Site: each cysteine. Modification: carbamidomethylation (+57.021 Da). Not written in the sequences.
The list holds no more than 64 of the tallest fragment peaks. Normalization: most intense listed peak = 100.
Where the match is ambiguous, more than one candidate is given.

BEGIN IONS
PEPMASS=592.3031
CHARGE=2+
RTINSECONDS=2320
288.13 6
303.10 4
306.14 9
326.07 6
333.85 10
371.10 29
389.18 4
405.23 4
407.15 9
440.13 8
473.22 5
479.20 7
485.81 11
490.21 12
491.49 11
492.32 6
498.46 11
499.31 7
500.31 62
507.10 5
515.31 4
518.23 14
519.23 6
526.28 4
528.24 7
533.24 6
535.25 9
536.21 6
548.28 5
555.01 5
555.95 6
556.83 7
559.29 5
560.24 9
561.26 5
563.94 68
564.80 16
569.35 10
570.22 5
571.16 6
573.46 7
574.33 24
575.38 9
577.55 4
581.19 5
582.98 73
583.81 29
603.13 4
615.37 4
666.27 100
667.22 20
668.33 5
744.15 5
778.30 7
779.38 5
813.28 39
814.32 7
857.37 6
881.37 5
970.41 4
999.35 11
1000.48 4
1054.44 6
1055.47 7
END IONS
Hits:
- ALWFPEHQR: very strong
Formula: C56H78N16O13
Calculated monoisotopic mass: 1182.5934 Da
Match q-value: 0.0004
Termini: one end was not made by the enzyme
Order not fixed by the main ion series: A1-L2, Q8-R9
Assigned peaks: {"303.10": "y2", "333.85": "y5²⁺", "371.10": "b3", "407.15": "y6²⁺", "440.13": "y3", "490.21": "a4", "500.31": "y7²⁺", "518.23": "b4", "519.23": "b4+i", "569.35": "y4", "582.98": "p-H2O²⁺", "615.37": "b5", "666.27": "y5", "667.22": "y5+i", "813.28": "y6", "814.32": "y6+i", "881.37": "b7", "999.35": "y7", "1000.48": "y7+i"}

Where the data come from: Sample details: run type: standard; material: synthetic tryptic peptide pool. Instrument: Orbitrap Fusion ETD, CID. Fragments were measured at unit resolution, so match them within 0.5 m/z. These are synthetic peptides, not a digest.